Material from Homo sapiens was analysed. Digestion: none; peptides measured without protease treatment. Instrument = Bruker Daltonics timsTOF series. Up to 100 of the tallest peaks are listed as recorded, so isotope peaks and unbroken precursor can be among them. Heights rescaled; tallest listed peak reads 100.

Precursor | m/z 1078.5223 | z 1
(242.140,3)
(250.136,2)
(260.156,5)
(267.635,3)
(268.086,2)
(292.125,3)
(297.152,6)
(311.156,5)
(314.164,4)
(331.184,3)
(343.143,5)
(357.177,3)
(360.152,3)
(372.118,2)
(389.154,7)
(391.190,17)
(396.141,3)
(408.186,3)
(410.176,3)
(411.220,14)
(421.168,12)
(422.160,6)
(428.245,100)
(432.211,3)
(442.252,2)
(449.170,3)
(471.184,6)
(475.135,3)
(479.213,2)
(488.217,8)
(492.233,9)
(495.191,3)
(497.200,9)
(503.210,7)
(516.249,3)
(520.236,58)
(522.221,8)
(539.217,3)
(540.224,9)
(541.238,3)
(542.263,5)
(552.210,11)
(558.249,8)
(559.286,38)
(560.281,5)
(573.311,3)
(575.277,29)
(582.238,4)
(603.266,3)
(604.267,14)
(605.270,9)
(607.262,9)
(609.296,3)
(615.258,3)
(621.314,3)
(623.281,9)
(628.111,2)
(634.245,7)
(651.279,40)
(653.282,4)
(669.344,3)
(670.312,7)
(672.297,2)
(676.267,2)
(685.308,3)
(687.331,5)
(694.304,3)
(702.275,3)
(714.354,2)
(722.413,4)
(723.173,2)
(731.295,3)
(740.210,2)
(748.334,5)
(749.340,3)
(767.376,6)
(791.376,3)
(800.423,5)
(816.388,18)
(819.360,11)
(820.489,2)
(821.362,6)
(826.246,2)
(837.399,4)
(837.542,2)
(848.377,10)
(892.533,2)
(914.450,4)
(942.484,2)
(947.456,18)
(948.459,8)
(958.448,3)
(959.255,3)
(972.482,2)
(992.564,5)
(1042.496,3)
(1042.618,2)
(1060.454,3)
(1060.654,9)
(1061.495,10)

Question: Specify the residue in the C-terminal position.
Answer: L/I = leucine or isoleucine.

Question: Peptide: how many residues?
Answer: 9 amino acid residues.

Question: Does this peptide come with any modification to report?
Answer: None.

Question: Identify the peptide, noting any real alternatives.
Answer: VYQEMPAQL
Conf.: 0.99
Not ruled out: none

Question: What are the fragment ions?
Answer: 428.25 is y4, 520.24 is b4, 651.28 is b5, 559.29 is y5, 816.39 is y7, 391.19 is b3, 411.22 is y4-NH3, 421.17 is internal YQE, 552.21 is internal YQEM, 819.36 is b7, 1061.50 is precursor-NH3, 623.28 is a5, 634.25 is b5-NH3, 503.21 is b4-NH3, 670.31 is y6-H2O, 297.15 is internal PAQ, 748.33 is b6, 260.16 is y2, 542.26 is y5-NH3, 560.28 is y5 iso1, 791.38 is a7, 731.30 is b6-NH3, 749.34 is b6 iso1, 331.18 is y3, 292.13 is internal YQ